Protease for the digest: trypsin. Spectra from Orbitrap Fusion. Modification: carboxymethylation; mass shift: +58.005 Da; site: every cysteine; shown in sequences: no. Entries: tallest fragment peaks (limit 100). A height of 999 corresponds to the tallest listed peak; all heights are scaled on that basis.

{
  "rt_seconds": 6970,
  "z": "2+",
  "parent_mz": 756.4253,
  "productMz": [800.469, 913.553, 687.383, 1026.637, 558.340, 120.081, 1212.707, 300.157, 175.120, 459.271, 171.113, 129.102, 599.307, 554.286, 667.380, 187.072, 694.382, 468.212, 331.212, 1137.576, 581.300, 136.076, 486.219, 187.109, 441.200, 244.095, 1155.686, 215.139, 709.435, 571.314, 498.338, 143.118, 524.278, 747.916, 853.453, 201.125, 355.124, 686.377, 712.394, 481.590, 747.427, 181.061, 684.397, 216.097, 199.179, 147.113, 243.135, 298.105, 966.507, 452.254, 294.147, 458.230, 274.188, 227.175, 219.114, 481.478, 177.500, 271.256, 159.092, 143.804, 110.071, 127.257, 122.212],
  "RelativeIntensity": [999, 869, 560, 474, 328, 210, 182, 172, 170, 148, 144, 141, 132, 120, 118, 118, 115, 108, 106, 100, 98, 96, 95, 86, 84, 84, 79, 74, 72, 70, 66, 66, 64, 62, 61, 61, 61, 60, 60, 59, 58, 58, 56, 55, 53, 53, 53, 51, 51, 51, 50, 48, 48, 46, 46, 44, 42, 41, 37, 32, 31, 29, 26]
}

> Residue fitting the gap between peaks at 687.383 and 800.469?
With a residue mass of 113.084, leucine or isoleucine (L/I) matches the gap of 113.086.

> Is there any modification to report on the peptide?
No modifications to list.

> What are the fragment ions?
y1+ +R	175.120
y2+ +V	274.188
y3+ +G	331.212
y4+ +Q	459.271
y5+ +V	558.340
y6+ +E	687.383
y7+ +L	800.469
y8+ +L	913.553
y9+ +L	1026.637
y10+ +E	1155.686
y11+ +G	1212.707
b2+ +LG	171.113
b3+ +E	300.157
b5+ +GE	486.219
b6+ +L	599.307
b7+ +L	712.394
b5-H2O+	468.212
b6-H2O+	581.300
b7-H2O+	694.382
a2+	143.118
a5+	458.230
a6+	571.314
a7+	684.397
precursor-H2O++	747.427
precursor-NH3++	747.916
int. GE	187.072
int. EL-CO	215.139
int. LL	227.175
int. EL	243.135
int. GEG	244.095

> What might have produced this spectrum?
LGEGELLLEVQGVR (confidence 99%)

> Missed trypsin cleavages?
There are none.